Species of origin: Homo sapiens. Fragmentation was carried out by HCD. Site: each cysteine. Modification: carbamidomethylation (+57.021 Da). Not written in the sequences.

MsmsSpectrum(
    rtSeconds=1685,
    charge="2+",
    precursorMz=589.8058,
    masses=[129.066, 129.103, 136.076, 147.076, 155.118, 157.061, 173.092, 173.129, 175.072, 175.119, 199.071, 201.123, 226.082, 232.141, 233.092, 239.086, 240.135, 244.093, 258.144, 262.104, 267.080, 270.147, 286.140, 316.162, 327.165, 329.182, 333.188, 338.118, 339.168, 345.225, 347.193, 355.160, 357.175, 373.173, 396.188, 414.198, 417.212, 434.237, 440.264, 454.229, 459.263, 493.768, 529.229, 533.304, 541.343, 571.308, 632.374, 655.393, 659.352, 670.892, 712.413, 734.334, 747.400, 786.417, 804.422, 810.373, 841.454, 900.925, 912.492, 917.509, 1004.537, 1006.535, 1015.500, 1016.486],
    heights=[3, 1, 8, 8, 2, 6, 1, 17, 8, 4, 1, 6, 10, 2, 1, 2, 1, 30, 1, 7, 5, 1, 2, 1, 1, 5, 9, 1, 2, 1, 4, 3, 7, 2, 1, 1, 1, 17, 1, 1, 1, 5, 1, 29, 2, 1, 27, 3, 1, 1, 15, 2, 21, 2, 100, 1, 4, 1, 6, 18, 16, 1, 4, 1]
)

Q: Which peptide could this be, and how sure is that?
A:
1. SSSLGDVVTGTR (99%)

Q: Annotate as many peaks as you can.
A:
- a2, 147.076
- b2-H2O, 157.061
- int SL-CO, 173.129
- b2, 175.072
- y1, 175.119
- int SL, 201.123
- int SLG-H2O, 240.135
- b3-H2O, 244.093
- int SLG, 258.144
- b3, 262.104
- int LGD, 286.140
- y3-NH3, 316.162
- y3, 333.188
- b4-H2O, 357.175
- int SLGD, 373.173
- b5-H2O, 414.198
- y4-NH3, 417.212
- y4, 434.237
- y10-H2O++, 493.768
- b6-H2O, 529.229
- y5, 533.304
- y6, 632.374
- y7, 747.400
- y8-H2O, 786.417
- y8, 804.422
- y9, 917.509
- y10, 1004.537

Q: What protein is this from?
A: Voltage-dependent L-type calcium channel subunit beta-1 (CACNB1, Q02641), residues 191 to 202.